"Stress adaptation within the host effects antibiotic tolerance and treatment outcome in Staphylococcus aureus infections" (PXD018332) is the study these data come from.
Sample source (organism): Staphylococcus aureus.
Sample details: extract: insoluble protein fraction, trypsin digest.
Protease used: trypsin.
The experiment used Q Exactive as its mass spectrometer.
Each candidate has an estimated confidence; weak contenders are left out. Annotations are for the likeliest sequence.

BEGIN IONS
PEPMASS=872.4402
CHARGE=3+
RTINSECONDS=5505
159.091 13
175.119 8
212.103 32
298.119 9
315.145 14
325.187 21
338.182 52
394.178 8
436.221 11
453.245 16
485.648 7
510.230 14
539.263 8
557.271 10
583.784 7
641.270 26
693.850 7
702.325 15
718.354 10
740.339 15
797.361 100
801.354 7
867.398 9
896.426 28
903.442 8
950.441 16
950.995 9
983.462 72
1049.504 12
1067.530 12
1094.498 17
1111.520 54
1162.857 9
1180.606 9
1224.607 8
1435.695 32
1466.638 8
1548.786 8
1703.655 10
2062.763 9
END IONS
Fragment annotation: {"immonium W": 159.091, "y1": 175.119, "internal-PN": 212.103, "internal-WQ": 315.145, "internal-LPN": 325.187, "y2": 338.182, "internal-PNIQ": 453.245, "y4": 510.230, "b4-H2O": 539.263, "b4": 557.271, "y5": 641.270, "b5-H2O": 702.325, "y13²⁺": 718.354, "y6": 740.339, "y7": 797.361, "b6": 867.398, "y8": 896.426, "b7-H2O": 950.441, "y9": 983.462, "b8-H2O": 1049.504, "y10-NH3": 1094.498, "y10": 1111.520, "b9": 1180.606, "y11": 1224.607, "y13": 1435.695, "y14": 1548.786}
Leading candidate: EIWQYFTVLPNIQSVGVMGDYR - 99%
Calculated mass: 2614.2890 Da
Precursor error: +3.7 ppm
Share of listed intensity explained: 84%
Bond coverage: 14 of 21
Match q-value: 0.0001
Source protein: GMP synthase [glutamine-hydrolyzing] (guaA, P64296)
Organism: Staphylococcus aureus